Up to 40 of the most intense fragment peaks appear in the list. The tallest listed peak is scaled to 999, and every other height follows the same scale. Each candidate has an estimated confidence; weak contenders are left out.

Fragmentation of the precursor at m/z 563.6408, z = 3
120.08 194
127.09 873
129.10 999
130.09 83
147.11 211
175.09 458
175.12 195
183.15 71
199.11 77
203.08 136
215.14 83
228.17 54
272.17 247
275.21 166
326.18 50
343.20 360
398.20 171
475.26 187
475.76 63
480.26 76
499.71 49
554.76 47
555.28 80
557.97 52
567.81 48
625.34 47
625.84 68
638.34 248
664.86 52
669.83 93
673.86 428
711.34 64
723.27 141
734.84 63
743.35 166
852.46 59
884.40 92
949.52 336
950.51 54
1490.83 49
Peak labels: y1 = 175.12; y4 = 480.26; y6 = 638.34; y8 = 852.46; y9 = 949.52; y9^2 = 475.26; y11^2 = 567.81; y12^2 = 625.34; b2 = 228.17; b3 = 343.20; b5 = 555.28; b13^2 = 673.86; b3-17 = 326.18; b13-18^2 = 664.86; precursor-17^3 = 557.97; PN(deam)GK internal = 398.20; y12^2 isotope = 625.84
Peptide call: KVDPN(deam)GKPTISAHPAR
Estimated confidence: almost certain, 98%
Calculated monoisotopic mass: 1687.9006 Da
Share of listed intensity explained: 36%
Bond coverage: 10 of 15
Precursor neutral mass: 1687.901 Da

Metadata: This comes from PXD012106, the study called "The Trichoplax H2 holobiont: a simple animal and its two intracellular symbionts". Material from Trichoplax sp. H2 was analysed. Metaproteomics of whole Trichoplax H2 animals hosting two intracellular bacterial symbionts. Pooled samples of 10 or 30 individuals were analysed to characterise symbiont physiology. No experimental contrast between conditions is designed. Conditions of this sample: material: whole animals. Protease for the digest: trypsin. Which instrument and fragmentation? Q Exactive and HCD.